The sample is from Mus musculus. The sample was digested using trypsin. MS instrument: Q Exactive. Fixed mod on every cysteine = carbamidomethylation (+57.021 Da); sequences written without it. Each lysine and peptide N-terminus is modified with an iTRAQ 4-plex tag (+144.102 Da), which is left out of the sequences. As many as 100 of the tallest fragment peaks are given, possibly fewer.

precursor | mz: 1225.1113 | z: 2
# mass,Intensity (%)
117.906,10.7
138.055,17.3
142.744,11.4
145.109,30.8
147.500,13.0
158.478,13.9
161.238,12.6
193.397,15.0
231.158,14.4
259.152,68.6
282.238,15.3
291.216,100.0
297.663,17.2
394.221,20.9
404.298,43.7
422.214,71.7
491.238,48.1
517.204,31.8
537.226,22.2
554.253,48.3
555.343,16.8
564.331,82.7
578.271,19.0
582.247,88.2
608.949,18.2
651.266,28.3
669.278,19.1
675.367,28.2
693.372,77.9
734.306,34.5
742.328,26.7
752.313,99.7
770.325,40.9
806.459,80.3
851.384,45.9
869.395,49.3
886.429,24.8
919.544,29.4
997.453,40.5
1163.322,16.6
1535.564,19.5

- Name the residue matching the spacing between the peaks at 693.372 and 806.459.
  The gap amounts to 113.087; the matching residue is leucine or isoleucine (L/I) at residue mass 113.084.

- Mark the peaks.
  291.216 = y(1)+ | 404.298 = y(2)+ | 564.331 = y(3)+ | 693.372 = y(4)+ | 806.459 = y(5)+ | 919.544 = y(6)+ | 259.152 = b(1)+ | 422.214 = b(2)+ | 582.247 = b(3)+ | 669.278 = b(4)+ | 770.325 = b(5)+ | 869.395 = b(6)+ | 997.453 = b(7)+ | 675.367 = y(4)-H2O+ | 651.266 = b(4)-H2O+ | 752.313 = b(5)-H2O+ | 851.384 = b(6)-H2O+ | 231.158 = a(1)+ | 394.221 = a(2)+ | 554.253 = a(3)+ | 742.328 = a(5)+ | 145.109 = whole tag

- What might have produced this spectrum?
  NYCSTVQYGNAQIIECLK
ID confidence: 0.99

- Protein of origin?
  Golgi apparatus protein 1 (Glg1, Q61543), residues 828 to 845.

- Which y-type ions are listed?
  y1, y2, y3, y4, y5 and y6.

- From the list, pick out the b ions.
  b1, b2, b3, b4, b5, b6 and b7.

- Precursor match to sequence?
  Calculation gives m/z 1225.1083, hence an error of +2.4 ppm.